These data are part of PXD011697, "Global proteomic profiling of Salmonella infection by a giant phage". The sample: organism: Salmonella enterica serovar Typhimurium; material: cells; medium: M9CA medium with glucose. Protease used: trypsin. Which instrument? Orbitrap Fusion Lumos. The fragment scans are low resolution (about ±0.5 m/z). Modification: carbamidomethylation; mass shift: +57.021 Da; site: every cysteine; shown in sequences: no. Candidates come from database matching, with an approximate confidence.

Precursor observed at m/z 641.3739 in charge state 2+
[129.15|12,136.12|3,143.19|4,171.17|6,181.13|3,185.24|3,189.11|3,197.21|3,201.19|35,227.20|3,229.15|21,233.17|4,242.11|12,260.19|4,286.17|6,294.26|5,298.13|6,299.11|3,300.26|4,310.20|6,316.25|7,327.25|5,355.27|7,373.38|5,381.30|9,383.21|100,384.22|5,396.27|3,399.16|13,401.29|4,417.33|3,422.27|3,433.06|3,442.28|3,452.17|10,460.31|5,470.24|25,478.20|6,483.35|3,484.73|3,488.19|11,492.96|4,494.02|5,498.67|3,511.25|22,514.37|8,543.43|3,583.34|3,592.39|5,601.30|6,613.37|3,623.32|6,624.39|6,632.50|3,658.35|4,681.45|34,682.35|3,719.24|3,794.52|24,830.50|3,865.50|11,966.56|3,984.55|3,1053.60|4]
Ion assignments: y2 +VA = 189.11 | y3 +P = 286.17 | y4 +P = 383.21 | y5 +K = 511.25 | y6 +L = 624.39 | y7 +G = 681.45 | y8 +L = 794.52 | y9 +A = 865.50 | y10 +T = 966.56 | y11 +S = 1053.60 | b2 +DI = 229.15 | b3 +S = 316.25 | b4 +T = 417.33 | b5 +A = 488.19 | b6 +L = 601.30 | b7 +G = 658.35 | y2-H2O = 171.17 | b3-H2O = 298.13 | b4-H2O = 399.16 | b5-H2O = 470.24 | b6-H2O = 583.34 | a2 = 201.19 | a5 = 460.31 | y4 isotope = 384.22 | y7 isotope = 682.35
Best match: DISTALGLKPPVA (99%)
Modified residues: none; Elemental formula: C58H100N14O18; Mass error: -0.6 ppm; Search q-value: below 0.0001; Order not shown by the fragments: D1-I2, V12-A13